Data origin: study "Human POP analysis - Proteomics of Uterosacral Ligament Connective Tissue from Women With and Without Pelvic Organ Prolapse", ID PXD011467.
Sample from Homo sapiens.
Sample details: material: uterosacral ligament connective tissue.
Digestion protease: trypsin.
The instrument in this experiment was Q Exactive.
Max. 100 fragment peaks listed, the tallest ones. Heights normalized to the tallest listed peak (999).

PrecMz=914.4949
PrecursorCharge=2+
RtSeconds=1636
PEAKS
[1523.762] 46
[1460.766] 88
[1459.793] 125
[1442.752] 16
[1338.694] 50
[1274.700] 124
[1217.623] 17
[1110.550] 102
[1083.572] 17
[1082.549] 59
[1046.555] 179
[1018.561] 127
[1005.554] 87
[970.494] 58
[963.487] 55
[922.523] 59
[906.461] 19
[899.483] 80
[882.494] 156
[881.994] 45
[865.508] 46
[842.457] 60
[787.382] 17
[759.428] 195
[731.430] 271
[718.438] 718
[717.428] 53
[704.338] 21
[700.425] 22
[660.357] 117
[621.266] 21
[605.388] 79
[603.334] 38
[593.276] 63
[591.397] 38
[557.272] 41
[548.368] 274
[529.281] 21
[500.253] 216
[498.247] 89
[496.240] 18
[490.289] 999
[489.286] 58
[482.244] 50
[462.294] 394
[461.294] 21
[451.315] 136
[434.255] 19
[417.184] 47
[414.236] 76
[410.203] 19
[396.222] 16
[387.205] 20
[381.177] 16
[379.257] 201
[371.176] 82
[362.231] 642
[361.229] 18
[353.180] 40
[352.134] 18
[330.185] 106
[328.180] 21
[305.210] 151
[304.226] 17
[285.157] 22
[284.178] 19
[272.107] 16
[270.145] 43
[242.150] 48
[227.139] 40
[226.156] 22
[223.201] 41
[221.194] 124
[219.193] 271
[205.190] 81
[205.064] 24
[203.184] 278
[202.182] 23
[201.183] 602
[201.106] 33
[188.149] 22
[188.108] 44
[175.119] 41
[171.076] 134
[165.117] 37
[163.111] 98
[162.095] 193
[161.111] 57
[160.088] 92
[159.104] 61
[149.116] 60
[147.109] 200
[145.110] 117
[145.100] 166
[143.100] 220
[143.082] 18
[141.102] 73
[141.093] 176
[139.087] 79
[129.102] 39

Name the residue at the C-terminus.
Residue: lysine (K).

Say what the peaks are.
internal P(ox)GV 270.145 | intact tag 305.210 | b1 362.231 | y1 451.315 | a2 462.294 | b2 490.289 | y2 548.368 | b3 603.334 | y3 605.388 | internal P(ox)GVM(ox)GF 621.266 | b4 660.357 | y4-H2O 700.425 | y4 718.438 | a5 731.430 | b5 759.428 | b6-CH4SO 842.457 | y5 865.508 | precursor-CH4SO++ 882.494 | b7-CH4SO 899.483 | b6 906.461 | y6 922.523 | b7 963.487 | y7-CH4SO 1005.554 | b8-CH4SO 1046.555 | a8 1082.549 | b8 1110.550 | y10-CH4SO 1274.700 | y10 1338.694

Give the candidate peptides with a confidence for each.
(itraq8)-GQP(ox)GVM(ox)GFP(ox)GPK(itraq8) 90%

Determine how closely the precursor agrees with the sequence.
The calculated m/z equals 914.4978; accordingly, the error equals -3.2 ppm.